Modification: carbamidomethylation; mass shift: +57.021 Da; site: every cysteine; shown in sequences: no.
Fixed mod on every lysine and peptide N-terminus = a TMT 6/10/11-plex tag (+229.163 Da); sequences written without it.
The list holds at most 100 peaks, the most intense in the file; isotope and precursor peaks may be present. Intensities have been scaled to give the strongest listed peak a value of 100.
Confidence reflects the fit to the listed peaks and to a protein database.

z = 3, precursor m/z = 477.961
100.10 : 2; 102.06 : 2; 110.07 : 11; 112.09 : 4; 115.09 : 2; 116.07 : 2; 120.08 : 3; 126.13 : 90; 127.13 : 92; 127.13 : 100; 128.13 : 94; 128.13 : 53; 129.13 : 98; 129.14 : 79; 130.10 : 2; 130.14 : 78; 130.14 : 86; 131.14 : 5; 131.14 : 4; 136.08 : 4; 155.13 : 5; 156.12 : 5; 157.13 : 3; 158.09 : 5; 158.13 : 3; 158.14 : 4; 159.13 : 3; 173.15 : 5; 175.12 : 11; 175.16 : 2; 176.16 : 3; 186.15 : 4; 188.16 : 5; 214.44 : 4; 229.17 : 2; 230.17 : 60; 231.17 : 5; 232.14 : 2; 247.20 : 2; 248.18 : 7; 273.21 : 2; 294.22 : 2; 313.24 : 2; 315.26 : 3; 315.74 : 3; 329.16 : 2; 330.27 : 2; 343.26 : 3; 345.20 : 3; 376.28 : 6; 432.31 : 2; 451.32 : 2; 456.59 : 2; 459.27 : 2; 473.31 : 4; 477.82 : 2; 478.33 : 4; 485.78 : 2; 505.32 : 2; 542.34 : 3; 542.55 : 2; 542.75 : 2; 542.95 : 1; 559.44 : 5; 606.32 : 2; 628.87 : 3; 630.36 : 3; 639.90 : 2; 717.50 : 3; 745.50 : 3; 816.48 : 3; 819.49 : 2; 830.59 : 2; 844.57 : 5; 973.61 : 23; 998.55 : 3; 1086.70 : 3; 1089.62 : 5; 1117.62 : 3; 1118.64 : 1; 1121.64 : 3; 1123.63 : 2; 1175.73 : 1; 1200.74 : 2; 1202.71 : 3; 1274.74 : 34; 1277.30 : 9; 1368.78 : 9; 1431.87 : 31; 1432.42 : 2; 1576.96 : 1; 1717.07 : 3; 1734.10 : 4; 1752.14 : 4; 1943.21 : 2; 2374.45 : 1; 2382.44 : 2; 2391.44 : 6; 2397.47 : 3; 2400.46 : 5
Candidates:
* LSGKEINGR	99%
Elemental formula: C56[13C]8H112N16[15N]2O18
Calculated monoisotopic mass: 1430.8611 Da
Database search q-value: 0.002
Protein: Serine/arginine-rich splicing factor 5 (SRSF5, Q13243)
Organism: Homo sapiens
Residues whose order the peaks leave open: S2-K4
Labelled peaks: 175.12 is y1, 232.14 is y2, 459.27 is y4, 1089.62 is y8, 343.26 is b1, 844.57 is b4, 973.61 is b5, 1086.70 is b6, 1200.74 is b7, 158.09 is y1-NH3, 329.16 is y3-NH3, 315.26 is a1, 1431.87 is parent, 102.06 is E immonium, 112.09 is R-NH3 immonium, 230.17 is whole tag, 126.13 is tag reporter, 127.13 is tag reporter, 127.13 is tag reporter, 128.13 is tag reporter, 128.13 is tag reporter, 129.13 is tag reporter, 129.14 is tag reporter, 130.14 is tag reporter, 130.14 is tag reporter, 131.14 is tag reporter, 131.14 is tag reporter, 231.17 is whole tag M+1

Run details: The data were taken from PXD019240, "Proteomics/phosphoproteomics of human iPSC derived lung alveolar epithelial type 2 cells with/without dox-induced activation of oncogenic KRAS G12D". organism=Homo sapiens. The sample: strain: iPSC line with NKX2-1 GFP and SFTPC tdTomato reporters; material: iPSC-derived alveolar epithelial type 2 cells; genotype: doxycycline-inducible KRAS G12D in AAVS1; extract: whole proteome; tmt mix: doxycycline vs vehicle. Peptides were generated by digestion with trypsin. Spectra from Q Exactive HF-X. Fragment m/z values are singly charged equivalents where a charge could be assigned, and as recorded otherwise.